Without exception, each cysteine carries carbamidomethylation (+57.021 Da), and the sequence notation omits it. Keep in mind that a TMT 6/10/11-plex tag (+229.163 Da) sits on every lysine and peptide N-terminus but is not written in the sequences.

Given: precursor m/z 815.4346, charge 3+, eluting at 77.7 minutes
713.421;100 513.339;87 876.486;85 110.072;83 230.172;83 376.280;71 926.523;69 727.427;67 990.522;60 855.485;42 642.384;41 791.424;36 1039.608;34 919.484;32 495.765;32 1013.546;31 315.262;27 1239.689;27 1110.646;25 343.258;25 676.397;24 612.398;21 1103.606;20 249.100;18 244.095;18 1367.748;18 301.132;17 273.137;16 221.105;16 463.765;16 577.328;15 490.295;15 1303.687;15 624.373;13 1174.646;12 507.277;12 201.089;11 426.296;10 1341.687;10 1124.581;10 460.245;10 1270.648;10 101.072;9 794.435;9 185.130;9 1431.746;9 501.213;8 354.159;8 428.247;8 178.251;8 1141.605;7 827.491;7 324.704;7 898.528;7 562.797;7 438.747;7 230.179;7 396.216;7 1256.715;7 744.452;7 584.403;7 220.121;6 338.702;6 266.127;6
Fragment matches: 101.072 Imm-Q | 110.072 Imm-H | 185.130 internal AL | 201.089 internal AE | 230.172 cleaved tag | 244.095 internal DQ | 266.127 internal QH | 273.137 internal HY-CO | 301.132 internal HY | 315.262 a1 | 343.258 b1 | 376.280 y1 | 426.296 b2-CH4SO | 438.747 y5++ | 490.295 b2 | 501.213 internal HYAE | 507.277 y6++ | 513.339 y2 | 562.797 y7-NH3++ | 577.328 b3 | 612.398 b4-CH4SO | 624.373 y3-H2O | 642.384 y3 | 676.397 b4 | 713.421 y4 | 727.427 b5-CH4SO | 791.424 b5 | 855.485 b6-CH4SO | 876.486 y5 | 919.484 b6 | 926.523 b7-CH4SO | 990.522 b7 | 1013.546 y6 | 1039.608 b8-CH4SO | 1103.606 b8 | 1110.646 b9-CH4SO | 1124.581 y7-NH3 | 1141.605 y7 | 1174.646 b9 | 1239.689 b10-CH4SO | 1270.648 y8 | 1303.687 b10 | 1341.687 y9 | 1367.748 b11-CH4SO | 1431.746 b11
Best match: LM(ox)SVDQALAEQHYAEHK
Estimated confidence: 99%
Mods: oxidation on M2; Elemental formula: C101[13C]8H172N26[15N]2O33S; Calculated mass: 2443.2571 Da; Explained intensity: 88%; Bonds covered: 16 of 16; Protein's organism: Desulfitobacterium hafniense; Stretches of unproven order: none

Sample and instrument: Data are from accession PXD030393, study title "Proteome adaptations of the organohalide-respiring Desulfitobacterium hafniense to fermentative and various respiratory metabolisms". Biological source: Desulfitobacterium hafniense DCB-2. The sample: strain: DCB-2; material: cells; extract: OFF-Gel peptide fraction; fraction: 05. enzyme=trypsin. The instrument was Orbitrap Fusion Lumos, and the fragmentation method was HCD.